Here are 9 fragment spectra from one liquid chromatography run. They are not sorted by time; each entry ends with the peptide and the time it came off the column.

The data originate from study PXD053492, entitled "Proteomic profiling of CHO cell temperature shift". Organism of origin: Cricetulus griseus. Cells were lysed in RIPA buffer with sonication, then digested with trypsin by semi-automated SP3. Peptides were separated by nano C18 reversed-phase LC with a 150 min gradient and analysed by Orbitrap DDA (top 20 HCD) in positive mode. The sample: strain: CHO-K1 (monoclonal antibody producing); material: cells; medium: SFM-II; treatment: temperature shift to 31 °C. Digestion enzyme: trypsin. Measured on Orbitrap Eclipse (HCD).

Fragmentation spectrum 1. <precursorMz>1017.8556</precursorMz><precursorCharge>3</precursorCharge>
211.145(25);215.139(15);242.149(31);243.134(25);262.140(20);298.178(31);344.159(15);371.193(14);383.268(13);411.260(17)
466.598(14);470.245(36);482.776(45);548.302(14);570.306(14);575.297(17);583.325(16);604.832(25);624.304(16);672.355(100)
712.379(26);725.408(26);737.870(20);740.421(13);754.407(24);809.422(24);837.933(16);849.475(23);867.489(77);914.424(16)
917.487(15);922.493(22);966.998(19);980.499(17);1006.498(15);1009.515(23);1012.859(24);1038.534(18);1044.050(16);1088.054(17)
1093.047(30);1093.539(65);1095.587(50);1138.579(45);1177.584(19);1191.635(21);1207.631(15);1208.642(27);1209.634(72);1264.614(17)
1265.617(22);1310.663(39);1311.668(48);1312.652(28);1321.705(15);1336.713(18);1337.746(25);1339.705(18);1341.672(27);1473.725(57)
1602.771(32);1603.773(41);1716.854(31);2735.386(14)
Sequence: IPSLLNTQPMLQLEYTATDLHPEALKD (prob. 0.98)
Peak identities: 211.15 b2; 215.14 int(LE-CO); 242.15 int(LQ); 243.13 int(LE); 262.14 y2; 298.18 b3; 344.16 int(NTQ); 371.19 int(QLE); 383.27 a4; 411.26 b4; 470.25 int(QPML); 575.30 y5; 583.33 int(PMLQL); 672.36 y6; 809.42 y7; 849.48 b8-H2O; 867.49 b8; 922.49 y8; 1093.05 y19++; 1093.54 y19++ isotope; 1095.59 b10; 1138.58 y10; 1191.64 b11-NH3; 1209.63 y11; 1264.61 y22++; 1310.66 y12; 1311.67 y12 isotope; 1312.65 y23-NH3++; 1336.71 b12; 1473.73 y13; 1602.77 y14; 1603.77 y14 isotope
RT: 123.7 min

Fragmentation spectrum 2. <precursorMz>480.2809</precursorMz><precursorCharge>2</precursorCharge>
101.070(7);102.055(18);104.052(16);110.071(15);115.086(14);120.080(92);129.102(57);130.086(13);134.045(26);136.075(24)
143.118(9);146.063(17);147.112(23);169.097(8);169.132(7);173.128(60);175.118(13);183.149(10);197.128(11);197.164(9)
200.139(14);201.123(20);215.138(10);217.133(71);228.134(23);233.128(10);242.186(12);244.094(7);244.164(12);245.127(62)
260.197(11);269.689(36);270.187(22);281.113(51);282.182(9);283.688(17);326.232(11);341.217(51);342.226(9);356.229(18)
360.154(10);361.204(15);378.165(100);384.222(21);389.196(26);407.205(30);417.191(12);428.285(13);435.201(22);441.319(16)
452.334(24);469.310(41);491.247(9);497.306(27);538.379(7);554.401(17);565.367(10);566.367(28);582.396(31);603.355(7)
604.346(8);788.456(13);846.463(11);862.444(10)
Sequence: IKNIIPFD (prob. 0.99)
Peak identities: 120.08 imm. F; 134.05 y1; 242.19 b2; 281.11 y2; 341.22 int(NII); 356.23 b3; 360.15 y3-H2O; 378.17 y3; 441.32 a4; 469.31 b4; 491.25 y4; 554.40 a5; 565.37 b5-NH3; 582.40 b5; 846.46 y7
RT: 84.3 min

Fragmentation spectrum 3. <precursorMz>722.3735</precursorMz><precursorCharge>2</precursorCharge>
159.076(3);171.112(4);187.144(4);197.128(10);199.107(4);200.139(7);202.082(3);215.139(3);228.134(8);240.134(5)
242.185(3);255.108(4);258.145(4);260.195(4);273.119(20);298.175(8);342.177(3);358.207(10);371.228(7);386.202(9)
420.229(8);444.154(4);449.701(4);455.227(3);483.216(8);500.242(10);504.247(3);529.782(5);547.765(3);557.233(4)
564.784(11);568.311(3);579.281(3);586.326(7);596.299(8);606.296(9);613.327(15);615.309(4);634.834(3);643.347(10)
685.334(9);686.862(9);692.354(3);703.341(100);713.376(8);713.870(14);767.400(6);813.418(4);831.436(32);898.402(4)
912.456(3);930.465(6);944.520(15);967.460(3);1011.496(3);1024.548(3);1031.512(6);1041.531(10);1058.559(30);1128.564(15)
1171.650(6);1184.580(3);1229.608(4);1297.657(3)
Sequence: ASNLNLKPGEC[Carbamidomethyl]LK (prob. 0.90)
Peak identities: 159.08 b2; 200.14 int(NL-CO); 202.08 int(SN); 228.13 int(NL); 242.19 y2-H2O; 255.11 b3-H2O; 260.20 y2; 273.12 b3; 342.18 int(NLN); 358.21 a4; 386.20 b4; 420.23 y3; 444.15 int(PGEC[Carbamidomethyl]); 483.22 b5-NH3; 500.24 b5; 529.78 y9++; 557.23 int(PGEC[Carbamidomethyl]L); 586.33 y10++; 596.30 b6-NH3; 606.30 y5; 613.33 b6; 634.83 y11-NH3++; 643.35 y11++; 685.33 y6-H2O; 686.86 y12++; 703.34 y6; 713.38 precursor-H2O++; 713.87 precursor-NH3++; 813.42 y7-H2O; 831.44 y7; 944.52 y8; 1024.55 b10; 1041.53 y9-NH3; 1058.56 y9; 1171.65 y10; 1184.58 b11; 1297.66 b12
RT: 93.0 min

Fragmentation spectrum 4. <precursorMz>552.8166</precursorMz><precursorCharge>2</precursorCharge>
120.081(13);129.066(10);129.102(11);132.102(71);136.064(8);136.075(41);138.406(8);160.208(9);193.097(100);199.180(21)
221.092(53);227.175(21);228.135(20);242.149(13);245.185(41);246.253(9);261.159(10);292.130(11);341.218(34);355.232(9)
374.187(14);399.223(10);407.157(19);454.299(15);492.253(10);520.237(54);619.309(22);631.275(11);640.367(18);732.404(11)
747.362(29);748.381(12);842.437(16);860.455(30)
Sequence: GYADIVQLLL (prob. 0.99)
Peak identities: 132.10 y1; 136.08 imm. Y; 193.10 a2; 221.09 b2; 227.18 y2-H2O; 228.14 int(VQ); 242.15 int(QL); 245.19 y2; 292.13 b3; 341.22 int(IVQ); 355.23 int(QLL); 399.22 int(ADIV); 407.16 b4; 454.30 int(IVQL); 520.24 b5; 619.31 b6; 747.36 b7; 842.44 b8-H2O; 860.46 b8
RT: 142.2 min

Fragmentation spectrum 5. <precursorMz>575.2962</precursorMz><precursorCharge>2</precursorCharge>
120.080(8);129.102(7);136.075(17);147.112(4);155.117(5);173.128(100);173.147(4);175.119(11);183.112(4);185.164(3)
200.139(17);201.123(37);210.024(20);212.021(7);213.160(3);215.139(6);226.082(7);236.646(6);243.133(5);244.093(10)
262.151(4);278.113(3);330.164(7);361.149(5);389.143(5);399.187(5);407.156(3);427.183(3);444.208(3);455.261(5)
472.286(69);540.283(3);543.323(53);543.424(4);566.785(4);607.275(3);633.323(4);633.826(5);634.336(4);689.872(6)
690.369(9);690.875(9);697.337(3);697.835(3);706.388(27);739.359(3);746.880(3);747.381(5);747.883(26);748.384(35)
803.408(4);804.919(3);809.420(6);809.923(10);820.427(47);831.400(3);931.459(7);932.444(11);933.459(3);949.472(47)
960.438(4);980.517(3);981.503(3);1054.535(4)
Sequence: SLENYAPLSR (prob. 0.99)
Peak identities: 136.08 imm. Y; 173.13 a2; 175.12 y1; 183.11 b2-H2O; 201.12 b2; 215.14 int(LE-CO); 226.08 int(EN-H2O); 243.13 int(LE); 244.09 int(EN); 262.15 y2; 278.11 int(NY); 330.16 b3; 389.14 int(ENY-H2O); 407.16 int(ENY); 427.18 b4-NH3; 444.21 b4; 455.26 y4-NH3; 472.29 y4; 543.32 y5; 566.79 precursor-NH3++; 607.28 b5; 706.39 y6; 803.41 y7-NH3; 820.43 y7; 931.46 y8-H2O; 932.44 y8-NH3; 949.47 y8
RT: 63.0 min

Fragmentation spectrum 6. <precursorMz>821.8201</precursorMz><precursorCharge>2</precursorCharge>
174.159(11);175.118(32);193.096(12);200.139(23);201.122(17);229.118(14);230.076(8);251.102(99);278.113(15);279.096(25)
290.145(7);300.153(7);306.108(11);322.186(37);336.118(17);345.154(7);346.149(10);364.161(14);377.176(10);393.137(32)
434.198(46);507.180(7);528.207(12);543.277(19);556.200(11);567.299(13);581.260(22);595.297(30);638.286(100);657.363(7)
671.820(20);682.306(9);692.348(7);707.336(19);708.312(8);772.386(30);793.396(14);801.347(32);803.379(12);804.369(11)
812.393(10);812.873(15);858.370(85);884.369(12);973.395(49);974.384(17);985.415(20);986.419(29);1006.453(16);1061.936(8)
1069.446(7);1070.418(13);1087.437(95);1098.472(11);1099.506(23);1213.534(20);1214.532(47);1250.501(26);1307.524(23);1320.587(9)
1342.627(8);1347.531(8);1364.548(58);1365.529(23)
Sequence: DYGGYNDGYGFGSDR (prob. 0.99)
Peak identities: 175.12 y1; 230.08 int(ND); 251.10 a2; 278.11 int(YN); 279.10 b2; 290.15 y2; 336.12 b3; 377.18 y3; 393.14 b4; 434.20 y4; 528.21 a5; 556.20 b5; 581.26 y5; 638.29 y6; 801.35 y7; 858.37 y8; 973.40 y9; 1070.42 y10-NH3; 1087.44 y10; 1250.50 y11; 1307.52 y12; 1347.53 y13-NH3; 1364.55 y13
RT: 73.1 min

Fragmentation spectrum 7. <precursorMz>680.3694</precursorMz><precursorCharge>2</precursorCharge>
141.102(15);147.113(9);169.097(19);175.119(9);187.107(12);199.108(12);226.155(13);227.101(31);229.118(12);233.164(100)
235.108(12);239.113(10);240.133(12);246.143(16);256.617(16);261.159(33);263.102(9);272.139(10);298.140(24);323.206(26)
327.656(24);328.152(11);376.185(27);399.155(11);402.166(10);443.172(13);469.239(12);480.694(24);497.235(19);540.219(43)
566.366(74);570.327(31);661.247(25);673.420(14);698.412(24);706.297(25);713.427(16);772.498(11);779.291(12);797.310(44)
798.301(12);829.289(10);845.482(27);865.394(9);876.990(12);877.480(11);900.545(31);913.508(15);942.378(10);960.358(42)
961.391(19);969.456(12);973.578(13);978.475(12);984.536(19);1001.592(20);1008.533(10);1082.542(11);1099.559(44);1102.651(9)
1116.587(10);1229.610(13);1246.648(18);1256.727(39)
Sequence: IFDANTKPNLNL (prob. 0.90)
Peak identities: 229.12 y2-NH3; 233.16 a2; 246.14 y2; 261.16 b2; 376.19 b3; 570.33 y5; 698.41 y6; 913.51 y8; 984.54 y9; 1082.54 y10-NH3; 1099.56 y10; 1229.61 y11-NH3; 1246.65 y11
RT: 82.7 min

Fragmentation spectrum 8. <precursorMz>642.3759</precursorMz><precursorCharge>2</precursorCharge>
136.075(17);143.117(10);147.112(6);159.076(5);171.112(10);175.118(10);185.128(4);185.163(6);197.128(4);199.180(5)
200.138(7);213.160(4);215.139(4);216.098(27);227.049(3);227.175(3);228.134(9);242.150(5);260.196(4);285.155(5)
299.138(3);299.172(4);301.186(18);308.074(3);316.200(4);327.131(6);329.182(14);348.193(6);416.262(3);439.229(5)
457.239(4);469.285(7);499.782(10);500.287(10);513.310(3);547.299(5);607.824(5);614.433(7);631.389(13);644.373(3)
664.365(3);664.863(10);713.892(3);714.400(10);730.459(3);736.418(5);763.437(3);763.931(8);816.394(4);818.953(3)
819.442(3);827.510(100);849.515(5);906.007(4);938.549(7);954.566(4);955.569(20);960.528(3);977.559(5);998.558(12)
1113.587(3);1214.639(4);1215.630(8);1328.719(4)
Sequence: SAGLQPVPIVFR (prob. 0.99)
Peak identities: 143.12 int(GL-CO); 159.08 b2; 171.11 int(GL); 175.12 y1; 185.16 int(IV-CO); 197.13 int(PV); 213.16 int(IV); 216.10 b3; 242.15 int(LQ); 299.17 int(GLQ); 301.19 a4; 329.18 b4; 439.23 b5-H2O; 457.24 b5; 631.39 y5; 730.46 y6; 827.51 y7; 938.55 y8-NH3; 955.57 y8
RT: 92.0 min

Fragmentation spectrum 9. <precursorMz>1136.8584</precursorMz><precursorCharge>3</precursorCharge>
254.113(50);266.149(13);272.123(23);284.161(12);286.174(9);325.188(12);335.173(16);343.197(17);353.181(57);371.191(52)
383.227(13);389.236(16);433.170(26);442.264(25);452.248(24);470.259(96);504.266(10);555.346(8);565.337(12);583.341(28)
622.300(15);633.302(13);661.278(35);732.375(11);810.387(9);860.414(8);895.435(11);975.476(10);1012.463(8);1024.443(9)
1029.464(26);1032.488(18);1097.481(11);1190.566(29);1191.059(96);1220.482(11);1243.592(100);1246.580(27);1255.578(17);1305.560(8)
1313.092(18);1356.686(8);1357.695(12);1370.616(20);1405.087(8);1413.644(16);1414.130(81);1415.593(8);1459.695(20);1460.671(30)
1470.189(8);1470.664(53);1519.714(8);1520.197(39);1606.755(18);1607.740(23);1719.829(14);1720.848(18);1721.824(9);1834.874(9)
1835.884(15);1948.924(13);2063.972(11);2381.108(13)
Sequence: SPSVVISDDEPGYDLDLFCIPNHYVEDLEK (prob. 0.99)
Peak identities: 254.11 b3-H2O; 266.15 int(PSV-H2O); 272.12 b3; 284.16 int(PSV); 286.17 int(SVV); 325.19 int(IPN); 343.20 a4; 353.18 b4-H2O; 371.19 b4; 383.23 int(PSVV); 389.24 y3; 433.17 int(PGYD); 442.26 a5; 452.25 b5-H2O; 470.26 b5; 504.27 y4; 555.35 a6; 565.34 b6-H2O; 583.34 b6; 622.30 y10++; 633.30 y5; 661.28 int(PGYDLD); 732.38 y6; 860.41 y14++; 895.44 y7; 1029.46 b10; 1032.49 y8; 1190.57 y20++; 1243.59 y10; 1246.58 y21-NH3++; 1356.69 y11; 1357.70 y11 isotope; 1405.09 y24-NH3++; 1413.64 y24++; 1459.70 y12; 1470.19 y25++; 1519.71 y26++; 1606.76 y13; 1719.83 y14; 1834.87 y15; 1835.88 y15 isotope
RT: 130.7 min